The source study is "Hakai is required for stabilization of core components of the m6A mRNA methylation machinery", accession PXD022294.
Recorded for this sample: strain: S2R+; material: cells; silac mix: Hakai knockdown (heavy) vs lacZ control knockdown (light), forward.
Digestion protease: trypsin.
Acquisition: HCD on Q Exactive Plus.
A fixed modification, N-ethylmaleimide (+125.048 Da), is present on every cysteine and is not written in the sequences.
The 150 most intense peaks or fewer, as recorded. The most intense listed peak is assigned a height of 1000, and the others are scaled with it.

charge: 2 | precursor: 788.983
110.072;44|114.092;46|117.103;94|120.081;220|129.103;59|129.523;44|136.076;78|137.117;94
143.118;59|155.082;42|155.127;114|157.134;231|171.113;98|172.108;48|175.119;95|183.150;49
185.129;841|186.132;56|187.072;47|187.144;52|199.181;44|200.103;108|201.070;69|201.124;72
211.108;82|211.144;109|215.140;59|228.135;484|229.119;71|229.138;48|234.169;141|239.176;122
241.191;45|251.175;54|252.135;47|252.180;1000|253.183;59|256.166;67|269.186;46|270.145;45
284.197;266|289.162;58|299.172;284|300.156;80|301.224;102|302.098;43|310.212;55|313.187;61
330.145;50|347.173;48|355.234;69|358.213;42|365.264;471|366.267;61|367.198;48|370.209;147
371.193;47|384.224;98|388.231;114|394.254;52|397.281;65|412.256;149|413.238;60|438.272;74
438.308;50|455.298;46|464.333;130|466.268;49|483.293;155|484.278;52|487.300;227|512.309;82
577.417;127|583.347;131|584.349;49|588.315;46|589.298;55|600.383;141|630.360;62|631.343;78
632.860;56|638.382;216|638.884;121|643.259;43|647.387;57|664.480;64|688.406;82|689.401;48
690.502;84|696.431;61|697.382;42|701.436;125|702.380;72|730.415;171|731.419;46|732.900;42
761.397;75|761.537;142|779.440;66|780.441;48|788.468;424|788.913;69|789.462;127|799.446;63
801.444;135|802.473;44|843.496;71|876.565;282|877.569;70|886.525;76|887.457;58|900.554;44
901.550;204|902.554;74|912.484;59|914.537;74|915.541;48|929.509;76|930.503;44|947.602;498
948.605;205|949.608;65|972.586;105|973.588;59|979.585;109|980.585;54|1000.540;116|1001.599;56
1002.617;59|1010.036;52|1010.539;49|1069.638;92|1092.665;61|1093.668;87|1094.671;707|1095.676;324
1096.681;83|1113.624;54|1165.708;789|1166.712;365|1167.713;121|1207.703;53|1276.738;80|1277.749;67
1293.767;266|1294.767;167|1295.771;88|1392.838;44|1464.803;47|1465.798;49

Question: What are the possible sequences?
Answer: LAVQAFADALLVIPK[Label:13C(6)15N(2)] [99%]

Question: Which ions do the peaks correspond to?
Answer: 155.127 = y1, 252.180 = y2, 365.264 = y3, 464.333 = y4, 577.417 = y5, 690.502 = y6, 761.537 = y7, 876.565 = y8, 947.602 = y9, 1094.671 = y10, 1165.708 = y11, 1293.767 = y12, 647.387 = y12^2+, 1392.838 = y13, 185.129 = b2, 284.197 = b3, 412.256 = b4, 483.293 = b5, 630.360 = b6, 887.457 = b9, 1000.540 = b10, 1113.624 = b11, 137.117 = y1-18, 234.169 = y2-18, 1276.738 = y12-17, 638.382 = y12-18^2+, 688.406 = y13-17^2+, 466.268 = b5-17, 157.134 = a2, 455.298 = a5, 143.118 = int AV-28, 171.113 = int AV, 172.108 = int QA-28, 183.150 = int IP-28, 187.072 = int AD, 200.103 = int QA, 211.144 = int IP, 228.135 = int VQ, 299.172 = int AVQ, 300.156 = int DAL, 310.212 = int VIP, 347.173 = int QAF, 370.209 = int AVQA, 371.193 = int ADAL, 397.281 = int ALLV, 413.238 = int DALL, 120.081 = F immonium, 186.132 = b2 iso1, 229.138 = int VQ iso1, 253.183 = y2 iso1, 366.267 = y3 iso1, 638.884 = y12-18^2+ iso1, 877.569 = y8 iso1, 948.605 = y9 iso1, 949.608 = y9 iso2, 1095.676 = y10 iso1, 1096.681 = y10 iso2, 1166.712 = y11 iso1, 1167.713 = y11 iso2, 1277.749 = y12-17 iso1, 1294.767 = y12 iso1, 1295.771 = y12 iso2